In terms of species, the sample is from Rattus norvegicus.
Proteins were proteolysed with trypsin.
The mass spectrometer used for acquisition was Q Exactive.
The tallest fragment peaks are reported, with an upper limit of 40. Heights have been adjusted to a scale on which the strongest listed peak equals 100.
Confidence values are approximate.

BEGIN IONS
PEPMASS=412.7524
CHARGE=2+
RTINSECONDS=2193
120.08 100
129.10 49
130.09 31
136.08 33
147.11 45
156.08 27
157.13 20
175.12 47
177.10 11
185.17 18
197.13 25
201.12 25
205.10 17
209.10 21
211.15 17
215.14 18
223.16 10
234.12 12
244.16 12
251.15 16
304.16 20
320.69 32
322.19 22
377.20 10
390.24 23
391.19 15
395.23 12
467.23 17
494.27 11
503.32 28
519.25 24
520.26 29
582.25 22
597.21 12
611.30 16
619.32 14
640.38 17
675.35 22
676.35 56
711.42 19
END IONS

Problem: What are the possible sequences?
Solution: IAHLSGVK
Assignment confidence: 0.99

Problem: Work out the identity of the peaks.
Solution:
147.11	y1
390.24	y4
503.32	y5
640.38	y6
320.69	y6 2+
711.42	y7
322.19	b3
129.10	y1-H2O
130.09	y1-NH3
157.13	a2

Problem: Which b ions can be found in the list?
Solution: b3.